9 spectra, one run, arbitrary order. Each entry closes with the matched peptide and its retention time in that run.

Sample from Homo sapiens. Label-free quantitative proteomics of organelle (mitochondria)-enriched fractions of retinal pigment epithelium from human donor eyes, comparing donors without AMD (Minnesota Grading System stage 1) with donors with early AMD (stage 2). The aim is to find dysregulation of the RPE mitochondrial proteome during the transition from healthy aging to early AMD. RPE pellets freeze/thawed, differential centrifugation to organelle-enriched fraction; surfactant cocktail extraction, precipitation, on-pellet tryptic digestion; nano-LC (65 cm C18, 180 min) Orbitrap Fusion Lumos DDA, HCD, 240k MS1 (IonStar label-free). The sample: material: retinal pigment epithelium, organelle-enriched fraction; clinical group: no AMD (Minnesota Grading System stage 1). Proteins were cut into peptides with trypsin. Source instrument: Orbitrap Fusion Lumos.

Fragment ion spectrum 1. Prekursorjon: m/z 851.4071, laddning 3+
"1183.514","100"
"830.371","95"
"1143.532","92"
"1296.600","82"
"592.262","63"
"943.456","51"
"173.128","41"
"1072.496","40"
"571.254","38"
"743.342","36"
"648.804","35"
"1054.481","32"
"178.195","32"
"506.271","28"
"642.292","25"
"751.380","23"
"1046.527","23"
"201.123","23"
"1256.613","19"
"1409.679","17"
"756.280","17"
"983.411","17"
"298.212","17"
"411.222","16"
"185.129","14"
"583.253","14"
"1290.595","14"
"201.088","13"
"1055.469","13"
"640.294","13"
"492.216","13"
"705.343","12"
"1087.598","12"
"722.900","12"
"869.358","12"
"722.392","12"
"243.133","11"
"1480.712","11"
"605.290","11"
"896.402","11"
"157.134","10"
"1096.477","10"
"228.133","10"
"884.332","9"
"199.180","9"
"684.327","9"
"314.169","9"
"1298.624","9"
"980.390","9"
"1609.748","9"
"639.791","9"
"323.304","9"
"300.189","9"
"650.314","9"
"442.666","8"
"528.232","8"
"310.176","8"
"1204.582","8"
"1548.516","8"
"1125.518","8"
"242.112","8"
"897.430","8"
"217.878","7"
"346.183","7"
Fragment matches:
a2	173.128
internal AE	201.088
b2	201.123
internal VQ	228.133
internal EL	243.133
b3	300.189
y2	310.176
internal AEL	314.169
y3	411.222
b9 2+	492.216
y9-NH3 2+	528.232
y4	571.254
b11-H2O 2+	583.253
b11 2+	592.262
b12-H2O 2+	639.791
b12-NH3 2+	640.294
y5	642.292
b12 2+	648.804
b13 2+	705.343
y6	743.342
y7	830.371
b8	896.402
y8	943.456
b10	1054.481
y9-NH3	1055.469
y9	1072.496
y10-H2O	1125.518
y10	1143.532
b11	1183.514
y11	1256.613
b12	1296.600
b13	1409.679
b14	1480.712
b15	1609.748
Peptide candidates:
* SIVQGC(cam)HNSAELIAEISTAC(cam)TYK (99%)
Another precursor seems to contribute: AIILDEPTAGVDPYAR/2 at m/z 850.94, with b2 185.129, b3 298.212, y4 506.271, y10 1046.527, y12 1290.595
Eluted at 89.3 min

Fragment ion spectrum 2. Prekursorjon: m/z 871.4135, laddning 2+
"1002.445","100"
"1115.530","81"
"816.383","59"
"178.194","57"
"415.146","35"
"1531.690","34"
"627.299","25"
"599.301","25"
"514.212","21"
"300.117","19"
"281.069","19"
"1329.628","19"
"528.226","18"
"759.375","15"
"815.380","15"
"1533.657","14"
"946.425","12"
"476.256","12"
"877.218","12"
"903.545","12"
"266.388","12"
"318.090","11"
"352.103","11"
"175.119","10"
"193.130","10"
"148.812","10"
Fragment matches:
y1	175.119
b2-H2O	193.130
internal PSD	300.117
internal PSDD	415.146
internal PSDDV	514.212
b5	528.226
a6	599.301
b6	627.299
y8	816.383
y10	1002.445
y11	1115.530
y13	1329.628
y15	1531.690
Peptide candidates:
* LPSDDVIGEGPGETEAR (99%)
Eluted at 55.3 min

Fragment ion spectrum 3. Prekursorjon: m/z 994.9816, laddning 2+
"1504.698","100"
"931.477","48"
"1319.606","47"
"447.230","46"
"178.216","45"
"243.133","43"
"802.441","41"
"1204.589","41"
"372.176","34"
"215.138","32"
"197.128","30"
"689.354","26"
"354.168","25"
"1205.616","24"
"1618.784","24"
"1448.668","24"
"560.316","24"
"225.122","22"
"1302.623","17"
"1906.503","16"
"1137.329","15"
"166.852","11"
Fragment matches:
a2	215.138
b2-H2O	225.122
b2	243.133
b3-H2O	354.168
b3	372.176
y4	447.230
y5	560.316
y6	689.354
y7	802.441
y8	931.477
y10	1204.589
y11	1319.606
y13	1504.698
Peptide candidates:
* ELEIGQDC(cam)LELELGQSR (99%)
Eluted at 107.5 min

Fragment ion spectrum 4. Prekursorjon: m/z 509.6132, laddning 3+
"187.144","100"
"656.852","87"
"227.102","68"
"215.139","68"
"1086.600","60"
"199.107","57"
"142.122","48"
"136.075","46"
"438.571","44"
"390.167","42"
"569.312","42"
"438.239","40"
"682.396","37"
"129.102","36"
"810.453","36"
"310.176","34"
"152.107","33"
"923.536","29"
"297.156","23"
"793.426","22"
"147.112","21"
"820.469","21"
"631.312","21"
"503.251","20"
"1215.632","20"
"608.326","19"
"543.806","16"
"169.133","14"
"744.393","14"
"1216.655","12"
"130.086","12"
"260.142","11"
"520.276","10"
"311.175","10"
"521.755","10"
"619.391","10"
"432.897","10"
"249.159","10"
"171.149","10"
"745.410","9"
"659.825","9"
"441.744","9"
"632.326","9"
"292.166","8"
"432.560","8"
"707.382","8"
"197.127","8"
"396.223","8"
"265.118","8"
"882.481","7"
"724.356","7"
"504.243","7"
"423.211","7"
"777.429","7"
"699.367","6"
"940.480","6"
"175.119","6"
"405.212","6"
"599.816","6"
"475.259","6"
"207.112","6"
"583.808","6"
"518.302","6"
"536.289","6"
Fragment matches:
y1-H2O	129.102
y1-NH3	130.086
imm Y	136.075
y1	147.112
a2	187.144
b2-H2O	197.127
internal TP	199.107
b2	215.139
internal PE	227.102
internal MK	260.142
y2-H2O	292.166
y2	310.176
internal PEY	390.167
internal YLQ	405.212
y10 3+	438.239
y10 3+ isotope	438.571
internal PEYL	503.251
internal LMKY	536.289
y8 2+	543.806
y4	569.312
y9-NH3 2+	599.816
y9 2+	608.326
internal PEYLQ	631.312
y10 2+	656.852
y5	682.396
b6-H2O	699.367
y11 2+	707.382
internal PEYLQL	744.393
y6-NH3	793.426
y6	810.453
y7	923.536
y8	1086.600
y9	1215.632
Peptide candidates:
* LTPEYLQLMKYK (99%)
Eluted at 79.1 min

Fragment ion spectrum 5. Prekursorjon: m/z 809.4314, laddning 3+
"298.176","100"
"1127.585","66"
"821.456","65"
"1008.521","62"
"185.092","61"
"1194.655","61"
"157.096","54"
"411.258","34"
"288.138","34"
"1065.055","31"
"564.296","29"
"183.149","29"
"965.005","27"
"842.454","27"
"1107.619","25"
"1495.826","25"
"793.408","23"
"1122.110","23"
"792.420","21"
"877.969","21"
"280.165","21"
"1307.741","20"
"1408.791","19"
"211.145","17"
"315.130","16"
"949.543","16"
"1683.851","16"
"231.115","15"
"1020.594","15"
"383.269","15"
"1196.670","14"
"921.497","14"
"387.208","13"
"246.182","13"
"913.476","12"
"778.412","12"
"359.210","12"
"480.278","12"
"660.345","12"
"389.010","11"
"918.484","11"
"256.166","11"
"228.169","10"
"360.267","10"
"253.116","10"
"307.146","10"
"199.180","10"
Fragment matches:
a2	157.096
internal PI-CO	183.149
b2	185.092
internal PI	211.145
y2-H2O	228.169
y2	246.182
b3-H2O	280.165
b3	298.176
b4	411.258
b5-H2O	480.278
y7	821.456
y16 2+	842.454
y17 2+	877.969
b10-H2O	913.476
y18 2+	921.497
y8	949.543
y19 2+	965.005
y20 2+	1008.521
y9	1020.594
y21 2+	1065.055
y10	1107.619
y11	1194.655
y12	1307.741
y13	1408.791
y14	1495.826
Peptide candidates:
* SPILSSSASTSTLSSAKPFMSLVK (99%)
Eluted at 105.8 min

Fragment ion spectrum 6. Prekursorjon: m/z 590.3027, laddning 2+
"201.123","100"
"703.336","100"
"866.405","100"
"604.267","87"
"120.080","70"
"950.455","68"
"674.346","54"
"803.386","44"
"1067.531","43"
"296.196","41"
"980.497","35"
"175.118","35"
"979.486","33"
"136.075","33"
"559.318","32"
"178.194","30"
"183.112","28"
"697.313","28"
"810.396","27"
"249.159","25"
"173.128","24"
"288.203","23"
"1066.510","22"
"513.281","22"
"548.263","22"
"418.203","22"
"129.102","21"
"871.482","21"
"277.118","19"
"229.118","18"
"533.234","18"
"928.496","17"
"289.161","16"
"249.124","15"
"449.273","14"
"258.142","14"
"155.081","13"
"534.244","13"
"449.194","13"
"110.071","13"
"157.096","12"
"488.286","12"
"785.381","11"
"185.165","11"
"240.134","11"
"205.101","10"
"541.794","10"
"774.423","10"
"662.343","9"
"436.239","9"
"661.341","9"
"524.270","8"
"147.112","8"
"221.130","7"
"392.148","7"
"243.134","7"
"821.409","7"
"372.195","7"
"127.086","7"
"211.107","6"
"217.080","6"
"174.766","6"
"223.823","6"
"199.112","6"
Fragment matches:
imm Y	136.075
a2	173.128
y1	175.118
b2-H2O	183.112
b2	201.123
y2	289.161
b3-H2O	296.196
y3	418.203
y4	533.234
y5	604.267
y6	703.336
y7	866.405
y8	979.486
y8 isotope	980.497
y9	1066.510
Peptide candidates:
* LSLYVADENR (99%)
Eluted at 56.6 min

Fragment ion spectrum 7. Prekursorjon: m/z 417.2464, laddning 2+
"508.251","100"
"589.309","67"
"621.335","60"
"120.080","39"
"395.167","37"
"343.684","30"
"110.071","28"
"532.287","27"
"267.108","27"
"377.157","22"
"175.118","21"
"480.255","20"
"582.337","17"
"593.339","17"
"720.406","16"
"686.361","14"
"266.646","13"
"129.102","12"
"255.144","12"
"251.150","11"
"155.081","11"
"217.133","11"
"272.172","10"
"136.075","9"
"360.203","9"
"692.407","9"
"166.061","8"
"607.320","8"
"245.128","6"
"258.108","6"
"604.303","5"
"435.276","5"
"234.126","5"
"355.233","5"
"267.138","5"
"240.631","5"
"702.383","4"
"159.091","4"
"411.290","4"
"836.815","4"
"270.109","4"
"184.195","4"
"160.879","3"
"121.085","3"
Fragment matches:
imm F	120.080
imm F isotope	121.085
y1	175.118
y4	508.251
y5-NH3	604.303
y5	621.335
y6-H2O	702.383
y6	720.406
Peptide candidates:
* LVLGEFR (95%)
Eluted at 68.5 min

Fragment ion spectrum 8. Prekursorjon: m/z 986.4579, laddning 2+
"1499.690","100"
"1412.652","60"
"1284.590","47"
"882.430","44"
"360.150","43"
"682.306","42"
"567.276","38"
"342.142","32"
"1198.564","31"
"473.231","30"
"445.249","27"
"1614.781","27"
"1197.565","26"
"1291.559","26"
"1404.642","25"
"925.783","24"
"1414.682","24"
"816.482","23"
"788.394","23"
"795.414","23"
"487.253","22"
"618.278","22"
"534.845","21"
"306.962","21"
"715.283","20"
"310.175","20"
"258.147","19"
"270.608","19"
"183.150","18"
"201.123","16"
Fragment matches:
internal IS	201.123
y2	310.175
b4-H2O	342.142
b4	360.150
b5	473.231
y4	567.276
y5	682.306
y7	882.430
y10	1197.565
y10 isotope	1198.564
y11	1284.590
y13	1412.652
y14	1499.690
Peptide candidates:
* TGSNISGASSDISLDEQYK (99%)
Eluted at 57.5 min

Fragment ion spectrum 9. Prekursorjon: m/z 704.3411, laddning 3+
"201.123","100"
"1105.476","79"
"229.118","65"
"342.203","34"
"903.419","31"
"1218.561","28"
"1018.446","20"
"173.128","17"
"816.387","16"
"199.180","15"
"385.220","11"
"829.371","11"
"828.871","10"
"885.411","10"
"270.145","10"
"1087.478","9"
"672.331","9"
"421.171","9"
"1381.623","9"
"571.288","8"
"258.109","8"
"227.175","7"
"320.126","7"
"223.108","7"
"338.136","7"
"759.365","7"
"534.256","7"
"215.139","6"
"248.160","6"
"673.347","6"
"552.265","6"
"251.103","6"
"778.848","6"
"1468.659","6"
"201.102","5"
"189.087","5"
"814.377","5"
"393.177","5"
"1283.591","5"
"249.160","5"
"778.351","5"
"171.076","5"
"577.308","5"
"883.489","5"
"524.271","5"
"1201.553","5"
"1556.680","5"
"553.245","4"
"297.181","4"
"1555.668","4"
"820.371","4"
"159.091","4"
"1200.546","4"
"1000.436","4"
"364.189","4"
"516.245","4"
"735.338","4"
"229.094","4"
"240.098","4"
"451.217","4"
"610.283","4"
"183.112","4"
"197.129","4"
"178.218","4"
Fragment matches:
internal TS-H2O	171.076
internal TS	189.087
internal LT-H2O	197.129
internal LL-CO	199.180
a2	201.123
internal LT	215.139
internal SY-CO	223.108
internal LL	227.175
b2	229.118
y2	248.160
internal SY	251.103
internal SSY-H2O	320.126
internal SSY	338.136
b3	342.203
internal SYL	364.189
y3	385.220
internal SSYL	451.217
y11 2+	553.245
y5	571.288
y6	672.331
y7	759.365
y15 2+	778.351
y15 2+ isotope	778.848
y8	816.387
y16 2+	828.871
y16 2+ isotope	829.371
y17 2+	885.411
y9	903.419
y10-H2O	1000.436
y10	1018.446
y11	1105.476
y12-H2O	1200.546
y12-H2O isotope	1201.553
y12	1218.561
y13	1381.623
y14	1468.659
Peptide candidates:
* DLLLTSSYLSDSGSTGEHTK (99%)
Eluted at 79.3 min